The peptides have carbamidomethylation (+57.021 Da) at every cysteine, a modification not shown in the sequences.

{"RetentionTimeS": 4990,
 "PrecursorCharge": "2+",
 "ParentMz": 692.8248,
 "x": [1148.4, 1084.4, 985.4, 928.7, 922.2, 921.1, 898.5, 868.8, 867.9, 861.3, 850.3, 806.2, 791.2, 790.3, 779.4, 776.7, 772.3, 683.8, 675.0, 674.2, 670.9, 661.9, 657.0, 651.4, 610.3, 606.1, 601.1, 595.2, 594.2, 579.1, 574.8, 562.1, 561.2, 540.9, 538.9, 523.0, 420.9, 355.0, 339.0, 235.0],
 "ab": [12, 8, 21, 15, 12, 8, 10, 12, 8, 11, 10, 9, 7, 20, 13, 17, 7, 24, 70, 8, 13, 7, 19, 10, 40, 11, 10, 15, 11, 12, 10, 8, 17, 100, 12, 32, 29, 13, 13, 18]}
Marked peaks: y6 (579.1), y8 (779.4), y9 (850.3), b7 (606.1), b9 (806.2), b13 (1148.4), y6-H2O (561.2), precursor-H2O(2+) (683.8), y6-H2O+i (562.1)
Suggested sequence: SDM(+15.99)GGAATVTGALAF - 80%
Observed mass: 1383.635 Da

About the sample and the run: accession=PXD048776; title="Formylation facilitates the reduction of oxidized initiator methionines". Source organism: Escherichia coli. The study asks how formylation or acetylation of initiator methionines affects their oxidation and their enzymatic reduction by methionine sulfoxide reductases. These two runs appear to be in vitro assays of a formylated MobB N-terminal substrate reduced by MsrA or by MsrB. Protease for the digest: trypsin. Method used for fragmentation: CID. MS2 resolution: low (0.5 m/z tolerance).